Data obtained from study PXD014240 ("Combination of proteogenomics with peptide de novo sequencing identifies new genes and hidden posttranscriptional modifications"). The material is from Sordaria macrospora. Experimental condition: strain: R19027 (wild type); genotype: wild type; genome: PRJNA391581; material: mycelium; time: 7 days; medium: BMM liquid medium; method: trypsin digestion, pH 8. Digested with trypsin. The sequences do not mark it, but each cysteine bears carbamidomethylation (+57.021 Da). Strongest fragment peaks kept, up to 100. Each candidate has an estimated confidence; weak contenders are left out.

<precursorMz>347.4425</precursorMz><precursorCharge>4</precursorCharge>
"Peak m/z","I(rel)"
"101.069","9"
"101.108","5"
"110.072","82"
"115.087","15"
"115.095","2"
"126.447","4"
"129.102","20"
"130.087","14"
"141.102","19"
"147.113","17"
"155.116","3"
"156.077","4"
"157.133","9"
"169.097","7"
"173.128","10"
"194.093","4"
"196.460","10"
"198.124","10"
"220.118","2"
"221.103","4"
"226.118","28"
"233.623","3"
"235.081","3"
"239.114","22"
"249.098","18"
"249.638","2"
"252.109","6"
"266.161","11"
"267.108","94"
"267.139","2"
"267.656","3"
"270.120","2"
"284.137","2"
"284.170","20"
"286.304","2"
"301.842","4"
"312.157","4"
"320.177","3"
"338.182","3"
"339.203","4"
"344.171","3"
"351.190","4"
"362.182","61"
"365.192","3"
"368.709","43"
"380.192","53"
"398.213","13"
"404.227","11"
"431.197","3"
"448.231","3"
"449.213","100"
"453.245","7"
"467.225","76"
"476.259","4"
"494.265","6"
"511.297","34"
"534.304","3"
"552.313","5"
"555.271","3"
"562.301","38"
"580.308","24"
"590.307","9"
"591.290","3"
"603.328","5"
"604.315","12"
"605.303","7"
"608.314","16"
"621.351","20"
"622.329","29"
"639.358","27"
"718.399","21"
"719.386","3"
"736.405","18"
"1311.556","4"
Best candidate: HELSIAPQLNHK (confidence 99%)
Mass error: -0.5 ppm
Matched intensity: 82%
Cleavages seen: 10 of 11
Organism: Sordaria macrospora
Measured neutral mass: 1385.741 Da
Stretches of unproven order: H1-E2
Interpreted peaks:
mz,ion
147.113,y1+
284.170,y2+
398.213,y3+
511.297,y4+
639.358,y5+
736.405,y6+
368.709,y6++
404.227,y7++
267.108,b2+
380.192,b3+
467.225,b4+
580.308,b5+
129.102,y1-H2O+
130.087,y1-NH3+
266.161,y2-H2O+
494.265,y4-NH3+
622.329,y5-NH3+
719.386,y6-NH3+
552.313,y10-NH3++
249.098,b2-H2O+
362.182,b3-H2O+
449.213,b4-H2O+
562.301,b5-H2O+
239.114,a2+
141.102,int(AP-CO)
169.097,int(AP)
198.124,int(PQ-CO)
226.118,int(PQ)
252.109,int(NH)
339.203,int(PQL)
365.192,int(LNH)
453.245,int(PQLN)
590.307,int(PQLNH)
101.069,Q immonium
101.108,K immonium
110.072,H immonium